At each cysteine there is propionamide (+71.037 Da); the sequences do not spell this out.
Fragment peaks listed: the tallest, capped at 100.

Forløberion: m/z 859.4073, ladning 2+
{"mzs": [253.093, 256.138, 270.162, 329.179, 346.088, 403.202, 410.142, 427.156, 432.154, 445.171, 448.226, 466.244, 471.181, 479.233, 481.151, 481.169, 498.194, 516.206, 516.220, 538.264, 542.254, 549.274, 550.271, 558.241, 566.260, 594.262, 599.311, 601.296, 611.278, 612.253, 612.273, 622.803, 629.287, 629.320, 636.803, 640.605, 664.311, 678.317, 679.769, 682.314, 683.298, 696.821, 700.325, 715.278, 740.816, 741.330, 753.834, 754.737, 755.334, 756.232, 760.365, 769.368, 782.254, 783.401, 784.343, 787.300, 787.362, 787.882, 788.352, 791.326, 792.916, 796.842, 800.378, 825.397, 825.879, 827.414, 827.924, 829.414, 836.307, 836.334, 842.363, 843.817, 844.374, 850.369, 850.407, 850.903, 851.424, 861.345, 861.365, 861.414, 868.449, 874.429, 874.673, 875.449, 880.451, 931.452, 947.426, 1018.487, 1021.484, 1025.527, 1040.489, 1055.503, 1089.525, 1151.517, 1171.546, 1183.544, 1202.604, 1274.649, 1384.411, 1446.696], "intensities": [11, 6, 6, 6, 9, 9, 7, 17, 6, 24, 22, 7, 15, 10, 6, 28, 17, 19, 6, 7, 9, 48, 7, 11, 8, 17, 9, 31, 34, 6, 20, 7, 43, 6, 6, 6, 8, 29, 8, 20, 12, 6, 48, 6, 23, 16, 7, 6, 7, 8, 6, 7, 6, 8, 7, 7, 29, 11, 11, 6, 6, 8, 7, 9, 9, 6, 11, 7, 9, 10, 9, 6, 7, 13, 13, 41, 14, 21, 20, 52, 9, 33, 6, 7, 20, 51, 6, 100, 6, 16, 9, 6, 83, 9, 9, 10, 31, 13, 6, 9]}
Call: SGQGDALASGPVETGPM(+15.99)K
Posterior probability: 0.99
PTMs: oxidation on M17
Calculated monoisotopic mass: 1716.7989 Da
Precursor error: +0.7 ppm
Intensity explained: 52%
Backbone bonds with an ion: 9 of 17
Protein match: Serine/threonine-protein kinase mTOR (MTOR, P42345)
Neutral mass: 1716.800 Da
Interpreted peaks: 448.226 -> y4+, 549.274 -> y5+, 678.317 -> y6+, 874.429 -> y8+, 931.452 -> y9+, 1018.487 -> y10+, 1089.525 -> y11+, 1202.604 -> y12+, 445.171 -> b5+, 516.206 -> b6+, 629.287 -> b7+, 700.325 -> b8+, 787.362 -> b9+, 844.374 -> b10+, 1040.489 -> b12+, 760.365 -> y7-NH3+, 1025.527 -> y11-CH4SO+, 427.156 -> b5-H2O+, 498.194 -> b6-H2O+, 611.278 -> b7-H2O+, 612.253 -> b7-NH3+, 682.314 -> b8-H2O+, 683.298 -> b8-NH3+, 1151.517 -> b13-H2O+, 601.296 -> a7+, 850.407 -> parent-H2O++, 850.903 -> parent-NH3++

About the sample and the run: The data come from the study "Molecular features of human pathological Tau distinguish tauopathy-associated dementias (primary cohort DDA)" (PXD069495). The sample under study is from Homo sapiens. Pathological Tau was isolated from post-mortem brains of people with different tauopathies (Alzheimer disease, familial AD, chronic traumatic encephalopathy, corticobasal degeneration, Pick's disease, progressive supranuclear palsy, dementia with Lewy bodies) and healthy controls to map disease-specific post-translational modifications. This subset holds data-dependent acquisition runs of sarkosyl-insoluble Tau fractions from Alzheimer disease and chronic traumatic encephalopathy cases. Sample conditions: material: cerebral cortex; clinical group: chronic traumatic encephalopathy; extract: sarkosyl-insoluble fraction. The proteins were cleaved with trypsin. Note that the instrument was timsTOF Pro.